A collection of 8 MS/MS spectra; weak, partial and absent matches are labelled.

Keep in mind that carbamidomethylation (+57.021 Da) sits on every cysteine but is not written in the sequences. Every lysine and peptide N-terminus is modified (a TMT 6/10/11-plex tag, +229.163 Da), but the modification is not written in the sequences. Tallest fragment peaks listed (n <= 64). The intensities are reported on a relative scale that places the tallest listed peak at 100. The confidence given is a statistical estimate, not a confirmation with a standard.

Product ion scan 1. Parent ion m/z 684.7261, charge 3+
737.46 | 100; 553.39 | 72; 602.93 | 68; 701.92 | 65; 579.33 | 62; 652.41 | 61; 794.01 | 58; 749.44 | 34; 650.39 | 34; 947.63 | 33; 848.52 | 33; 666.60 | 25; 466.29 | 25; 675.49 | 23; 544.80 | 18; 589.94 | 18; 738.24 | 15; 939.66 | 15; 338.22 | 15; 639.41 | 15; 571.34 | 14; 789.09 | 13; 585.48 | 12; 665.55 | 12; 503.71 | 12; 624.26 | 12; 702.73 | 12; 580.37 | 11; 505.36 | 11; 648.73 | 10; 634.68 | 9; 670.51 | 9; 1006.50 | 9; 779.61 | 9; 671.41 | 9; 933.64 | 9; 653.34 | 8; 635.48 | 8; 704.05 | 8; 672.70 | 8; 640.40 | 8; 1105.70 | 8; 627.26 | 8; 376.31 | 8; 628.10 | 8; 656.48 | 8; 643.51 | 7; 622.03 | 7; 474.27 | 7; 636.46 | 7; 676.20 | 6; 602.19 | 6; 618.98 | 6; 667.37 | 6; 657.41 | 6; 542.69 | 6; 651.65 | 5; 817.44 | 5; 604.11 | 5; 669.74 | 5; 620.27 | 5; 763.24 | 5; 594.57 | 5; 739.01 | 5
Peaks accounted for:
338.22	y2 +YR
466.29	y3 +Q
579.33	y4 +I
650.39	y5 +A
749.44	y6 +V
848.52	y7 +V
947.63	y8 +V
474.27	y8²⁺
1006.50	b7
1105.70	b8 +V
553.39	b8²⁺
602.93	b9²⁺ +V
652.41	b10²⁺ +V
701.92	b11²⁺ +V
737.46	b12²⁺ +A
794.01	b13²⁺ +I
939.66	b15²⁺ +QY
643.51	b10-H2O²⁺
580.37	y4 M+1
First choice: VLSAYENVVVVAIQYR (99%)
Molecular formula: C92[13C]4H155N22[15N]O26; Backbone bonds with an ion: 9 of 15

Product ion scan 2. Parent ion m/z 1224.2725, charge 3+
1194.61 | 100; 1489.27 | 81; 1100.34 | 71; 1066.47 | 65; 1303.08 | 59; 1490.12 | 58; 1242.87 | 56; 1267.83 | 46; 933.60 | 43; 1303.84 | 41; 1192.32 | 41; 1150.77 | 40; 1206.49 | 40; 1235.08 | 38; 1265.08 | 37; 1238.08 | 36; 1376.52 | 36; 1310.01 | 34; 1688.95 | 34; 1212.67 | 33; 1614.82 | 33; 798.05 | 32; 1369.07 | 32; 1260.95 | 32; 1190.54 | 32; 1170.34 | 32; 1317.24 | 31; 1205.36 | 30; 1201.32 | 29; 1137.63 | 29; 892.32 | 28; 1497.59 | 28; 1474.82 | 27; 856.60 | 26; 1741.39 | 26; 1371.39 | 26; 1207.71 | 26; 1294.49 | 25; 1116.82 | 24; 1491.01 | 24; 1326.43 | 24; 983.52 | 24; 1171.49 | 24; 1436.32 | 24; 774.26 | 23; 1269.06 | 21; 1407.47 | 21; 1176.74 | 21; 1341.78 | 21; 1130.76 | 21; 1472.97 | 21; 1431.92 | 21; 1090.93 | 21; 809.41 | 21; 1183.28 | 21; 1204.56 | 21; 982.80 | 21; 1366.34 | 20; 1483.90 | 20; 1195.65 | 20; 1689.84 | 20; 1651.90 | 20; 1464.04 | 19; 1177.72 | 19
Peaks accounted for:
1066.47	y10
1137.63	y11 +A
1194.61	y12 +G
1341.78	y13 +F
1472.97	y14 +M
1688.95	y16 +TD
856.60	b13²⁺
892.32	b14²⁺ +A
1100.34	b18²⁺
1267.83	b21²⁺ +MFG
1303.08	b22²⁺ +A
1497.59	b26²⁺
1366.34	y26-H2O²⁺
1195.65	y12 M+1
1689.84	y16 M+1
First choice: HNPQSEFTLESLVATVTDMFGAGTETTSTTLR (90%)
Molecular formula: C155[13C]4H253N40[15N]O56S; Backbone bonds with an ion: 9 of 31; Protein: Cytochrome P450 2C11 (Cyp2c11, P08683); Residues: 276-307

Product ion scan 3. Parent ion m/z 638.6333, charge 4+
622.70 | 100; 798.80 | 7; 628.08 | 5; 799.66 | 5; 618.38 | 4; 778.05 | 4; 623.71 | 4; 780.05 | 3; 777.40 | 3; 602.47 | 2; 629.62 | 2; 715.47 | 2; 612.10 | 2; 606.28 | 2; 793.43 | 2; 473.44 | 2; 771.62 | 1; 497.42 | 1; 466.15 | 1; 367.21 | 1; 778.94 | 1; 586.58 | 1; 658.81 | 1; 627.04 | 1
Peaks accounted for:
618.38	y6²⁺
602.47	b6²⁺
780.05	b9²⁺ +LLE
First choice: QKTEEELLEIM(ox)KK (90%)
Molecular formula: C102[13C]16H203N21[15N]4O33S; Backbone bonds with an ion: 3 of 12; Protein: Liver carboxylesterase 1F (Ces1f, Q64573); Residues: 287-299

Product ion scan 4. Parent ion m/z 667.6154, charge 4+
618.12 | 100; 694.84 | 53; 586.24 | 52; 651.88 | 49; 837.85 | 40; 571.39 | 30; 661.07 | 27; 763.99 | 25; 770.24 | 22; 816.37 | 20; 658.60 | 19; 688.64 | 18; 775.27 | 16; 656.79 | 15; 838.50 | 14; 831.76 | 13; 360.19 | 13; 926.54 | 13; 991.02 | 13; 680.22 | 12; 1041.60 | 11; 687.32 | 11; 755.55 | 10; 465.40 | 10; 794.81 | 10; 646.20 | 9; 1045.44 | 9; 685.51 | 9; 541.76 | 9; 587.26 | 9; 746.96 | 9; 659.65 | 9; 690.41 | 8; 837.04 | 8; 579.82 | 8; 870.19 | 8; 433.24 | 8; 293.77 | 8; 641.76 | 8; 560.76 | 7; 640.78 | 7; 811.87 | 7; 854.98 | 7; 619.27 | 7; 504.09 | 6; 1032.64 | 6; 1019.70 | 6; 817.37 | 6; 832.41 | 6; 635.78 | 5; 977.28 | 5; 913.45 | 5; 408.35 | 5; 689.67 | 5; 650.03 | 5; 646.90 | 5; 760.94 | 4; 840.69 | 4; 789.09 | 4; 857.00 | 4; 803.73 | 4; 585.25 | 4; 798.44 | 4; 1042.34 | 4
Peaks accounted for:
360.19	y3 +GQR
586.24	y5 +PE
293.77	y5²⁺
687.32	y6 +T
816.37	y7 +E
1045.44	y10 +GGD
763.99	y14²⁺
870.19	y16²⁺ +PD
775.27	y19³⁺ +LKN
408.35	b3²⁺ +DLK
465.40	b4²⁺ +N
840.69	b11²⁺
926.54	b13²⁺ +GD
618.12	b13³⁺
991.02	b14²⁺ +E
1041.60	b15²⁺ +T
694.84	b15³⁺
770.24	b17³⁺ +PE
913.45	y8-H2O
579.82	y11²⁺ or b12³⁺
755.55	b9²⁺ or y14-NH3²⁺
587.26	y5 M+1
817.37	y7 M+1
First choice: DLKNPDRVLIGGDETPEGQR (99%)
Molecular formula: C108[13C]8H193N31[15N]2O38; Backbone bonds with an ion: 10 of 19; Protein: UDP-glucose 6-dehydrogenase (Ugdh, O70199); Residues: 171-190

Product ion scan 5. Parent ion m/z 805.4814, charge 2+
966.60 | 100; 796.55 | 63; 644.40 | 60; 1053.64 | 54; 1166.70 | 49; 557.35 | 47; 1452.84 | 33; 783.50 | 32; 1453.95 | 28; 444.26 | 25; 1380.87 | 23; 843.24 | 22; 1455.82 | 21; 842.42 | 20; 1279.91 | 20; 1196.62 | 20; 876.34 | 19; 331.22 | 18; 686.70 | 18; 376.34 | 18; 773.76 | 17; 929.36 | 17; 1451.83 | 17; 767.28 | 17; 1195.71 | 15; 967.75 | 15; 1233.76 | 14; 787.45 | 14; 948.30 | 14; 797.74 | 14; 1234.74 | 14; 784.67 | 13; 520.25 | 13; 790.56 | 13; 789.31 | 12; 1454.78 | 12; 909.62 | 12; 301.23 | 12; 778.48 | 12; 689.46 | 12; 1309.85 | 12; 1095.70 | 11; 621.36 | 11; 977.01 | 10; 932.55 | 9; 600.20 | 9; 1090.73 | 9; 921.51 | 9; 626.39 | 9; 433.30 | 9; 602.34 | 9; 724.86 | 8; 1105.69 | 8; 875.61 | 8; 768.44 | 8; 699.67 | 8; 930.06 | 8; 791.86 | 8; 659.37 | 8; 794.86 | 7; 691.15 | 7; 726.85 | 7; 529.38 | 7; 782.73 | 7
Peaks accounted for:
376.34	y1 +K
433.30	y2 +G
520.25	y3 +S
621.36	y4 +T
966.60	y7 +PTF
1053.64	y8 +S
1166.70	y9 +L
1279.91	y10 +I
331.22	b1 +T
444.26	b2 +I
557.35	b3 +L
644.40	b4 +S
842.42	b6 +PT
1090.73	b8 +FT
1234.74	b10 +SG
626.39	b4-H2O
529.38	a3
796.55	precursor-H2O²⁺
967.75	y7 M+1
First choice: TILSPTFTSGK (70%); alternatively TLLSPTFTSGK (30%)
The I/L forms fit the peaks equally well.

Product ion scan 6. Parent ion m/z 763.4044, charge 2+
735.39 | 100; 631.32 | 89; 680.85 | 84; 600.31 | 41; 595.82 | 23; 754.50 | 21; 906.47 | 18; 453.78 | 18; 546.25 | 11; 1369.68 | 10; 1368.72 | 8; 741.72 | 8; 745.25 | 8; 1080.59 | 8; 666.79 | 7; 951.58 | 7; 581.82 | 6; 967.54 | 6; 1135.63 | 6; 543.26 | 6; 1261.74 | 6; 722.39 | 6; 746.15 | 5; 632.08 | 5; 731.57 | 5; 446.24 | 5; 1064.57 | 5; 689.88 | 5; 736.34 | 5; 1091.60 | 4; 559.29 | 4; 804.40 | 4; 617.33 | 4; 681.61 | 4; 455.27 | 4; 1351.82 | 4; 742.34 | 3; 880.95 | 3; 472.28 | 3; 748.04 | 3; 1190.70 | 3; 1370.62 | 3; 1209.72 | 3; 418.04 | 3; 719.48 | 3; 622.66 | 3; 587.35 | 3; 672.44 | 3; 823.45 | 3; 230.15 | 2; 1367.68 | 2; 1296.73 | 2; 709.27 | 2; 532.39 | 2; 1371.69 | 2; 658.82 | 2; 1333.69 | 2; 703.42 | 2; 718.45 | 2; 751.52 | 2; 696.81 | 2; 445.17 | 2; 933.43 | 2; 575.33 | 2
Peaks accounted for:
575.33	y5
703.42	y6 +Q
804.40	y7 +T
967.54	y8 +Y
1080.59	y9 +L
1209.72	y10 +E
446.24	b2 +SE
559.29	b3 +L
722.39	b4 +Y
823.45	b5 +T
951.58	b6 +Q
1064.57	b7 +I
1135.63	b8 +A
1351.82	b10 +SE
933.43	b6-H2O
1333.69	b10-H2O
754.50	precursor-H2O²⁺
First choice: SELYTQIASER (90%)
Molecular formula: C63[13C]4H109N16[15N]O23; Backbone bonds with an ion: 9 of 10; Protein: Acyl-CoA thioesterase 4 (Acot4, D3ZIQ1); Residues: 401-411

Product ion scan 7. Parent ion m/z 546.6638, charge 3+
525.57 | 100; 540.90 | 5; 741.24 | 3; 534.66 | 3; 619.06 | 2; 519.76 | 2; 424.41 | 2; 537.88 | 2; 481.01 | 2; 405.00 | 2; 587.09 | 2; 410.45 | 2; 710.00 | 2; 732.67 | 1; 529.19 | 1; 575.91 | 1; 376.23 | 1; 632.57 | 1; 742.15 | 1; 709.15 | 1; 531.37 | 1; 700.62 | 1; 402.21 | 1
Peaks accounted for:
424.41	b3²⁺ +KFI
619.06	b6²⁺ +LM(ox)E
540.90	precursor-H2O³⁺
First choice: KFILM(ox)EINR (90%)
Molecular formula: C69[13C]8H130N16[15N]2O18S; Backbone bonds with an ion: 2 of 8

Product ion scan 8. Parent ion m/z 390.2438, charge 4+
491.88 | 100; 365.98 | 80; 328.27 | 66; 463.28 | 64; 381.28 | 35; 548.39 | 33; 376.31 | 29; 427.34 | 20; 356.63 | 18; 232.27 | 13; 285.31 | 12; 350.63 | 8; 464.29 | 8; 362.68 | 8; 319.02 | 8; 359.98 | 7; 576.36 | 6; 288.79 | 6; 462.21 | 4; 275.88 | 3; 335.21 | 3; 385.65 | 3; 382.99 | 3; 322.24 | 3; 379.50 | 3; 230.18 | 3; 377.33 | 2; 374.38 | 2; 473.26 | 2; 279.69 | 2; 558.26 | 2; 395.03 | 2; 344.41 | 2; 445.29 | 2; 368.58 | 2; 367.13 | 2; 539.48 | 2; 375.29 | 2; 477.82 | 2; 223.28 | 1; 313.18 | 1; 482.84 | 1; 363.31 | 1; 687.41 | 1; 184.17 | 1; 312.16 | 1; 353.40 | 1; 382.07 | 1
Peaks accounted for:
376.31	y1 +K
463.28	y2 +S
232.27	y2²⁺
576.36	y3 +L
427.34	b3²⁺ +HKE
491.88	b4²⁺ +E
328.27	b4³⁺
548.39	b5²⁺ +L
365.98	b5³⁺
445.29	y2-H2O
558.26	y3-H2O
377.33	y1 M+1
464.29	y2 M+1
First choice: HKEELSK (99%)
Molecular formula: C61[13C]12H123N14[15N]3O19; Backbone bonds with an ion: 4 of 6; Protein: NADPH-dependent 3-keto-steroid reductase Hsd3b5 (Hsd3b5, P27364); Residues: 43-49

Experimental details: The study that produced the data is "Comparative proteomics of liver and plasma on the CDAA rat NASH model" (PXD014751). Sample organism: Rattus norvegicus. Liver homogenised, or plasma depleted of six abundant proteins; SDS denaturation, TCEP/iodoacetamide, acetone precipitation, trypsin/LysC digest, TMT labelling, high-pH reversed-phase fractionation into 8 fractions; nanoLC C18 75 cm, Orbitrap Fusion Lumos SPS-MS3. Conditions of this sample: strain: Han Wistar (RjHan:WI); time: 12 weeks on diet; diet: CDAA and CSAA animals mixed in one TMT plex. The protease here was trypsin. The mass spectrometer used was Orbitrap Fusion Lumos, with CID as the fragmentation method. Fragment m/z values are accurate only to about 0.5.